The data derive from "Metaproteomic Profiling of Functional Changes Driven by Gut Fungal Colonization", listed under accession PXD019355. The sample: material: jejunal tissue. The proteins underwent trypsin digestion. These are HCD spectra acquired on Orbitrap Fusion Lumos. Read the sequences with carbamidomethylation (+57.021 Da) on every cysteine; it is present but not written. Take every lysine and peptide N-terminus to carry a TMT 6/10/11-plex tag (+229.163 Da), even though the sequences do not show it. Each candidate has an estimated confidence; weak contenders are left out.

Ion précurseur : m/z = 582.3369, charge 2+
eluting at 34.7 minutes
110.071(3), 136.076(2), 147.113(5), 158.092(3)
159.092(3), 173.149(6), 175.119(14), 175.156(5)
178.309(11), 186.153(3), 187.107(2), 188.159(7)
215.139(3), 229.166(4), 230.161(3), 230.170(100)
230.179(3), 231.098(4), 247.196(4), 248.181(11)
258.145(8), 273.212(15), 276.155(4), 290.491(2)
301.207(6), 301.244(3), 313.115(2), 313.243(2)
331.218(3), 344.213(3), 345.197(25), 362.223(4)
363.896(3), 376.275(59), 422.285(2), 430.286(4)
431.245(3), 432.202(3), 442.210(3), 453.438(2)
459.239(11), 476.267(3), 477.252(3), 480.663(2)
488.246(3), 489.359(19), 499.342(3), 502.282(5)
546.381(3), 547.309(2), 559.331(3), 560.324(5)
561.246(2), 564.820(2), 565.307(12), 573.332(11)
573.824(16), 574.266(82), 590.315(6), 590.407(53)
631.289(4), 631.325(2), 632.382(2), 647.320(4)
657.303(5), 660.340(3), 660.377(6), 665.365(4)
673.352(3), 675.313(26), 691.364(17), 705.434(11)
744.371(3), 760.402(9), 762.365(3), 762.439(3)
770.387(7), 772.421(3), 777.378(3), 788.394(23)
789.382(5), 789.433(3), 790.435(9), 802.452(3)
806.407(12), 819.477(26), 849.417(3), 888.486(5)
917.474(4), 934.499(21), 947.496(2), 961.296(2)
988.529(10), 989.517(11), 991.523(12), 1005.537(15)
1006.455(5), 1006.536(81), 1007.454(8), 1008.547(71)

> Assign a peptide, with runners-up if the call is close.
* GGDDTLK - strong, 95%

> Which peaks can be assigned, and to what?
cleaved tag = 230.170, b4 = 574.266, y1 = 376.275, y3 = 590.407, b5 = 675.313, b6 = 788.394, y2 = 489.359, parent-NH3(2+) = 573.824, y4 = 705.434, b3 = 459.239, parent-H2O(2+) = 573.332, a6 = 760.402, b6-H2O = 770.387, b5-H2O = 657.303, a5 = 647.320, b2 = 344.213, a3 = 431.245, y5-H2O = 802.452